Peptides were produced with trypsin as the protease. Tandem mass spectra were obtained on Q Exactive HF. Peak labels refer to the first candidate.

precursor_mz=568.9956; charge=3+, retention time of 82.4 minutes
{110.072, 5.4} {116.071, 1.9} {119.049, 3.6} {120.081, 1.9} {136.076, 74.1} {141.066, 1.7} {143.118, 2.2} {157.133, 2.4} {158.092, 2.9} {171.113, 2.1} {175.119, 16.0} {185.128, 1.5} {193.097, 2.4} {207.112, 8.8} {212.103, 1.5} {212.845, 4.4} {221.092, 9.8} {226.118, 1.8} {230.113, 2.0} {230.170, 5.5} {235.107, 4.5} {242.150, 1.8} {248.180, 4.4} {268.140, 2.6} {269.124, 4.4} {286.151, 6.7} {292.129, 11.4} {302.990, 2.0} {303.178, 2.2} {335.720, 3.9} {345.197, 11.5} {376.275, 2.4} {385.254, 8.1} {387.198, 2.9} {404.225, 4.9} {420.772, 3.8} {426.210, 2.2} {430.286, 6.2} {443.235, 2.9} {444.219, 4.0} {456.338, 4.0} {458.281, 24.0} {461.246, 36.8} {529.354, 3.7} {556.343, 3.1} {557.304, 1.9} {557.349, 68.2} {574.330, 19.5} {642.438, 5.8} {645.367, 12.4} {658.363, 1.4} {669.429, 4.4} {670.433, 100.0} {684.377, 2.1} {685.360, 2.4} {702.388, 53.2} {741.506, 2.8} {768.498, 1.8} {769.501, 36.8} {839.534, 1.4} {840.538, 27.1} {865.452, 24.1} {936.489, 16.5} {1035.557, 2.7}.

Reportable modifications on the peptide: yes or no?
Yes, this peptide carries a TMT 6/10/11-plex tag on the N-terminus.

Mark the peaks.
y(1) +R at 175.119; y(2) +Q at 303.178; y(3) +T at 404.225; y(4) +G at 461.246; y(5) +L at 574.330; y(6) +A at 645.367; y(7) +G at 702.388; y(8) +Y at 865.452; y(9) +A at 936.489; y(10) +V at 1035.557; b(1) +(+229.16)-D at 345.197; b(2) +I at 458.281; b(3) +V at 557.349; b(4) +L at 670.433; b(5) +V at 769.501; b(6) +A at 840.538; y(1)-NH3 at 158.092; y(2)-NH3 at 286.151; y(3)-NH3 at 387.198; y(4)-H2O at 443.235; y(4)-NH3 at 444.219; y(5)-NH3 at 557.304; y(7)-H2O at 684.377; y(7)-NH3 at 685.360; a(2) at 430.286; a(3) at 529.354; a(4) at 642.438; a(5) at 741.506; internal VA-CO at 143.118; internal AL-CO at 157.133; internal VA at 171.113; internal AL at 185.128; internal YG-CO at 193.097; internal AY-CO at 207.112; internal TQ-H2O at 212.103; internal YG at 221.092; internal TQ at 230.113; internal AY at 235.107; internal GAL at 242.150; internal AYG at 292.129; imm(Y) at 136.076; cleaved tag at 230.170

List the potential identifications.
(+229.16)-DIVLVAYGALGTQR - 99%

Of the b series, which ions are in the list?
b1, b2, b3, b4, b5 and b6.